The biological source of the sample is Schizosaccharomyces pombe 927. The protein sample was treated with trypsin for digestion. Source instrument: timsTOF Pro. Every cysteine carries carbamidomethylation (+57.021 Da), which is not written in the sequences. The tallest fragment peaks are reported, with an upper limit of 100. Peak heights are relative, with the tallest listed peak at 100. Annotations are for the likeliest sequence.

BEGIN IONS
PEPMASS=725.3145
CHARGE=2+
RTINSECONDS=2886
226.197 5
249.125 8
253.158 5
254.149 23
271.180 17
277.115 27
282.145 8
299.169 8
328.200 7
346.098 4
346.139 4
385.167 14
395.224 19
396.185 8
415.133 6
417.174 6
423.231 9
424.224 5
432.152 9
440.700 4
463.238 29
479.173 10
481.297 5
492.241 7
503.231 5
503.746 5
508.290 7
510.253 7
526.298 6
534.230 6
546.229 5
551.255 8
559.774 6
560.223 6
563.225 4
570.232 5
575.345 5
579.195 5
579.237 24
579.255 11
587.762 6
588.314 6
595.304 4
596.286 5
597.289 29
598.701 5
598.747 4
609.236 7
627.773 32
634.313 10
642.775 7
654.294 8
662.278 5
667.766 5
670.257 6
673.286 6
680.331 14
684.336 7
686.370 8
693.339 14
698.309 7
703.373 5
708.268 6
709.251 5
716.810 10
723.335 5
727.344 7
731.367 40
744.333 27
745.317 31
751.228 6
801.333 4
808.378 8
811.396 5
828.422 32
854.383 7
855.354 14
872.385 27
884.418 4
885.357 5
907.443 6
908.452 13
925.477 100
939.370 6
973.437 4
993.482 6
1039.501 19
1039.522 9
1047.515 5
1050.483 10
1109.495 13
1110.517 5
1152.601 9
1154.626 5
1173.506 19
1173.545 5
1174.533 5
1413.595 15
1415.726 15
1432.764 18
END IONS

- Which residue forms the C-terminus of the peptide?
  Lysine, i.e. K.

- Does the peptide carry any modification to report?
  Yes, this peptide carries oxidation on M7.

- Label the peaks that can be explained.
  423.231 = y3 +FEK, 510.253 = y4 +S, 597.289 = y5 +S, 744.333 = y6 +M(+15.99), 872.385 = y7 +Q, 1173.506 = y10 +SDV, 277.115 = b2 +FE, 479.173 = b4 +SD, 492.241 = y4-H2O, 808.378 = y7-CH4SO, 854.383 = y7-H2O, 855.354 = y7-NH3, 642.775 = y11-H2O++, 346.139 = b3-H2O, 249.125 = a2, 716.810 = prec-NH3++

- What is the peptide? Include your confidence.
  * FESDVQM(+15.99)SSFEK (0.99)